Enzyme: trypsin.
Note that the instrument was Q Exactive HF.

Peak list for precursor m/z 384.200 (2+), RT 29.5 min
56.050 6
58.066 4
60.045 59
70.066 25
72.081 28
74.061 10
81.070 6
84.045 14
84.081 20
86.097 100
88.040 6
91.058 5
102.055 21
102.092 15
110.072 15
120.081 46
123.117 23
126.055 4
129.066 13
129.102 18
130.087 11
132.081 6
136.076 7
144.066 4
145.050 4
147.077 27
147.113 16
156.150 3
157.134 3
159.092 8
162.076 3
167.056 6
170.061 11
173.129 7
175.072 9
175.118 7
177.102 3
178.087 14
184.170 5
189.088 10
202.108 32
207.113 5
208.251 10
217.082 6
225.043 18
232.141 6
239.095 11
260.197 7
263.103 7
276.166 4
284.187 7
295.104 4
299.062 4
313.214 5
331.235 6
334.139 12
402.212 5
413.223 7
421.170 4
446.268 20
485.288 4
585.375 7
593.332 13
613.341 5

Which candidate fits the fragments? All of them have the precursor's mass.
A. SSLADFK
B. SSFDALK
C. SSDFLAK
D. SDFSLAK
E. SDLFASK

SSFDALK, listed as B. Matched b and y fragment ions: 3 for A, 6 for B, 4 for C, 2 for D and 1 for E.

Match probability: 99%
Labelled peaks:
ion	m/z
a1	60.045
Imm-K-NH3	84.081
Imm-L/I	86.097
Imm-D	88.040
Imm-F	120.081
y1-H2O	129.102
y1-NH3	130.087
a2	147.077
y1	147.113
b2	175.072
y2	260.197
y3	331.235
int. FDA	334.139
y4	446.268
y5	593.332